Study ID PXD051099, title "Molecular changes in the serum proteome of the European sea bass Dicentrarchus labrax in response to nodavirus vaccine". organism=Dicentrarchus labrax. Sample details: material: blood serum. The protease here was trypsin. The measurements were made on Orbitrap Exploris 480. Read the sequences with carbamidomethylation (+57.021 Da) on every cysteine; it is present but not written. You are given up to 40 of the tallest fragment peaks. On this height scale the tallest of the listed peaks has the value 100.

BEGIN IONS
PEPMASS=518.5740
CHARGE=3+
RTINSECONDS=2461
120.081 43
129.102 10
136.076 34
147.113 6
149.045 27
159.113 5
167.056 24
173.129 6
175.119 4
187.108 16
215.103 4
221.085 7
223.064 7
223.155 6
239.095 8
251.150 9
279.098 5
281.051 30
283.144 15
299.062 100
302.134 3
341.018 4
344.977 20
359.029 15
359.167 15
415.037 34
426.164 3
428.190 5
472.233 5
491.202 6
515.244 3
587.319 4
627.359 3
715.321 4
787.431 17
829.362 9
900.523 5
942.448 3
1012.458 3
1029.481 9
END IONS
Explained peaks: 120.081 = immonium F, 129.102 = y1-H2O, 136.076 = immonium Y, 147.113 = y1, 283.144 = a2, 302.134 = DVS internal, 426.164 = b3, 472.233 = y4, 515.244 = y9 2+, 715.321 = y6, 829.362 = y7, 942.448 = y8, 1012.458 = y9-NH3, 1029.481 = y9
Interpretation: FYDVSLNNEGHMK
Match confidence: 0.99
Other candidates: none close
Mods: none
Bond coverage: 7 of 12
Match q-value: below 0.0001
From protein: Apolipoprotein Ba (apoba, A0A8C4DSJ0)
Position in protein: 1782-1794
Organism: Dicentrarchus labrax
Residues the ladder does not order: F1-D3, N8-E9, G10-M12